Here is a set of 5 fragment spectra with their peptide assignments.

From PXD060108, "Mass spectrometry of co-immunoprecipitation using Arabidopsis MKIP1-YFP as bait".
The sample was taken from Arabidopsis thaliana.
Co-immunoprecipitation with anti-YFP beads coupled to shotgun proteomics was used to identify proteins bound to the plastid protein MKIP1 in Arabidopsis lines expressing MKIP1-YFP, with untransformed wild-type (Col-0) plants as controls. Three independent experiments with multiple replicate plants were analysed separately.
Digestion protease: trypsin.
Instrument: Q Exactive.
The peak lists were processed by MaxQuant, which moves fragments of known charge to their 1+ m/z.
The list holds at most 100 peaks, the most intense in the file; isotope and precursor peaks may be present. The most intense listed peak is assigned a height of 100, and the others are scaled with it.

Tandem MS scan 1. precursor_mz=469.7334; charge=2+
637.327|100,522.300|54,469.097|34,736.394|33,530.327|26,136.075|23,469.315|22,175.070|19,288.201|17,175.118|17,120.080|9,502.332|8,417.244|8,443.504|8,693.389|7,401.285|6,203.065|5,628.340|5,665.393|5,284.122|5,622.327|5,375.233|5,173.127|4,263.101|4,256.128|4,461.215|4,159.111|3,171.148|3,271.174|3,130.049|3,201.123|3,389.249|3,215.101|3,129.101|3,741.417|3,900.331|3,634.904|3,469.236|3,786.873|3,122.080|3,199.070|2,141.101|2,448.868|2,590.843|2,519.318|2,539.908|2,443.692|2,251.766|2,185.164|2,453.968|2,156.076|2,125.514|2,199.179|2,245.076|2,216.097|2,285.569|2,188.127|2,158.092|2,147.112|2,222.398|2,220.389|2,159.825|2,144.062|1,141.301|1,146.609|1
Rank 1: DSVDFSLR
Match probability: 0.99
Lower-ranked matches: none
Mods: none; Matched intensity: 55%; Cleavages seen: 6 of 7; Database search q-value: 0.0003
Ions assigned: 637.327 is y5; 522.300 is y4; 736.394 is y6; 175.070 is a2; 288.201 is y2; 175.118 is y1; 120.080 is Imm-F; 203.065 is b2; 284.122 is b3-H2O; 375.233 is y3; 173.127 is internal SL-CO; 263.101 is internal DF; 461.215 is prec-NH3^2; 271.174 is y2-NH3; 201.123 is internal SL; 215.101 is internal VD; 158.092 is y1-NH3

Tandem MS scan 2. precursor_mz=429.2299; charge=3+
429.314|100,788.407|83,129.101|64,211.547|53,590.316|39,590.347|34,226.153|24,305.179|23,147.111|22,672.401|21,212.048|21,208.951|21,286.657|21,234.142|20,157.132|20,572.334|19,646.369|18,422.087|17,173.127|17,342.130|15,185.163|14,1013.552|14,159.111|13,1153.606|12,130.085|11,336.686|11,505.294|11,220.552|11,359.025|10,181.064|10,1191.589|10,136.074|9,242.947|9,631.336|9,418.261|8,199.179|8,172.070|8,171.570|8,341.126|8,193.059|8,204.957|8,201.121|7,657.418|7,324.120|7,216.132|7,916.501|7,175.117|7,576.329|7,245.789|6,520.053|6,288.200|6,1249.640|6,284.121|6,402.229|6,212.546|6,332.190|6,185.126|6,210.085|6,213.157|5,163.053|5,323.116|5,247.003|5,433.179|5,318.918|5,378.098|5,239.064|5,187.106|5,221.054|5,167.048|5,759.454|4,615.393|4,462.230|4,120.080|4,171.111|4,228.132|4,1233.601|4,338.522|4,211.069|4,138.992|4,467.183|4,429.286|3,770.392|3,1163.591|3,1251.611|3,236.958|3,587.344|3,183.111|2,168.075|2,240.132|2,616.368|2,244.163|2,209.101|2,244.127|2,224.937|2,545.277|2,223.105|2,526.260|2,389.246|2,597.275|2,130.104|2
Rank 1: NGTPKPDASIASK
Match probability: 0.99
Lower-ranked matches: none
Mods: none; Matched intensity: 29%; Cleavages seen: 10 of 12; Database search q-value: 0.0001
Ions assigned: 788.407 is y8; 129.101 is y1-H2O; 305.179 is y3; 147.111 is y1; 234.142 is y2; 1013.552 is y10; 1153.606 is y12-H2O; 130.085 is y1-NH3; 505.294 is y5; 418.261 is y4; 172.070 is b2; 201.121 is y4-NH3^2; 216.132 is y2-H2O; 916.501 is y9; 576.329 is y6; 284.121 is internal PDA; 338.522 is y10^3; 770.392 is y8-H2O; 130.104 is y1-H2O M+1

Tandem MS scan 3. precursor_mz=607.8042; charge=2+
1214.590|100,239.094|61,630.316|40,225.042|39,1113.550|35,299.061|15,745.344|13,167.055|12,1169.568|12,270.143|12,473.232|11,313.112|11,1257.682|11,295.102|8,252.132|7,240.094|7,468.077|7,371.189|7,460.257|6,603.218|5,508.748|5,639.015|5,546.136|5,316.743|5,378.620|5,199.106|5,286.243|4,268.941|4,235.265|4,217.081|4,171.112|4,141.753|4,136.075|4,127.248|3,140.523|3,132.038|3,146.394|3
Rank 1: TPATVDPDKDR
Match probability: 0.99
Lower-ranked matches: none
Mods: none; Matched intensity: 49%; Cleavages seen: 6 of 10; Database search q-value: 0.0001
Ions assigned: 1214.590 is prec; 630.316 is y5; 1113.550 is y10; 745.344 is y6; 270.143 is b3; 473.232 is y8^2; 252.132 is b3-H2O; 371.189 is b4; 508.748 is y9^2; 199.106 is b2; 171.112 is a2

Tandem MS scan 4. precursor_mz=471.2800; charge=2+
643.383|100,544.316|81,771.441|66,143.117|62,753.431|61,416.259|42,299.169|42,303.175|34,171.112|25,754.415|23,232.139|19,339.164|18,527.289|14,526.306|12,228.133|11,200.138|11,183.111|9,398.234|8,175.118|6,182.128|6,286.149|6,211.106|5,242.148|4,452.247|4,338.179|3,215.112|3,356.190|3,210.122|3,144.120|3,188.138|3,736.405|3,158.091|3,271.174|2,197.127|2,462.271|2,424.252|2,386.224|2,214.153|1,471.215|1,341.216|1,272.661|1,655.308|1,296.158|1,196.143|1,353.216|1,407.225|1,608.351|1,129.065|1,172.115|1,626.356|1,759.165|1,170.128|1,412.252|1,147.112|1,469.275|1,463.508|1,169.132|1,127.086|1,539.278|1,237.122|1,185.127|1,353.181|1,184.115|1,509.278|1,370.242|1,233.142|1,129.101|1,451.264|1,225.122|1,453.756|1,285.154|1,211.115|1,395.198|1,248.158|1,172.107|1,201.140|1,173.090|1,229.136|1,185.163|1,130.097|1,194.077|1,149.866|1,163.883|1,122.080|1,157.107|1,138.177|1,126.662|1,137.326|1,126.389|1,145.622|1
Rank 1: GIQVQIAGR
Match probability: 0.99
Lower-ranked matches: none
Mods: none; Matched intensity: 80%; Cleavages seen: 7 of 8; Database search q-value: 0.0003; Species: Arabidopsis thaliana
Ions assigned: 643.383 is y6; 544.316 is y5; 771.441 is y7; 143.117 is a2; 416.259 is y4; 299.169 is b3; 303.175 is y3; 171.112 is b2; 754.415 is y7-NH3; 232.139 is y2; 527.289 is y5-NH3; 228.133 is internal QV; 200.138 is internal QV-CO; 398.234 is b4; 175.118 is y1; 286.149 is y3-NH3; 242.148 is internal IQ; 215.112 is y2-NH3; 356.190 is internal QVQ; 144.120 is a2 M+1; 158.091 is y1-NH3; 271.174 is a3; 462.271 is prec-H2O^2; 386.224 is y7^2; 214.153 is internal IQ-CO; 341.216 is internal IQV; 272.661 is y5^2; 129.065 is internal AG; 172.115 is b2 M+1; 626.356 is y6-NH3; 412.252 is internal VQIA; 469.275 is internal IQVQ; 185.127 is internal IA; 370.242 is a4; 233.142 is y2 M+1; 201.140 is internal QV-CO M+1; 229.136 is internal QV M+1; 157.107 is y1-H2O

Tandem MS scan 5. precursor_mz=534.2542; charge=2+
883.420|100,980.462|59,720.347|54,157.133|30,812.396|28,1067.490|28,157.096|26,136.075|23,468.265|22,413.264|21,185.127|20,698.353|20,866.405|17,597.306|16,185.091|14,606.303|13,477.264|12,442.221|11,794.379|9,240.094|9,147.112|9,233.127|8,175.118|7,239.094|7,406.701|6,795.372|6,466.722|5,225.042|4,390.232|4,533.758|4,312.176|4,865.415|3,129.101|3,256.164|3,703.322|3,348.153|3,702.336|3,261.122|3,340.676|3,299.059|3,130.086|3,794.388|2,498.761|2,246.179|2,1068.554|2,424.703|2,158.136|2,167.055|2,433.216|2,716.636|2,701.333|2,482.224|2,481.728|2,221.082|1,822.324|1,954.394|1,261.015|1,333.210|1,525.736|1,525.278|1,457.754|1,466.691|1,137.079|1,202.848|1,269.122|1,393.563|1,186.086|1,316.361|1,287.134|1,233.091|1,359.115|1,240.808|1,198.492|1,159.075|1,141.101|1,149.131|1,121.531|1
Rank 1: SPYNESGSVK
Match probability: 0.99
Lower-ranked matches: none
Mods: none; Matched intensity: 41%; Cleavages seen: 9 of 9; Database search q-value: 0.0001
Ions assigned: 980.462 is y9; 720.347 is y7; 1067.490 is prec; 157.096 is a2; 136.075 is Imm-Y; 185.091 is b2; 606.303 is y6; 477.264 is y5; 147.112 is y1; 233.127 is internal PY-CO; 390.232 is y4; 129.101 is y1-H2O; 703.322 is y7-NH3; 348.153 is b3; 702.336 is y7-H2O; 261.122 is internal PY; 130.086 is y1-NH3; 246.179 is y2; 482.224 is y9-NH3^2; 481.728 is y9-H2O^2; 822.324 is b8; 333.210 is y3; 525.736 is prec-NH3^2; 137.079 is Imm-Y M+1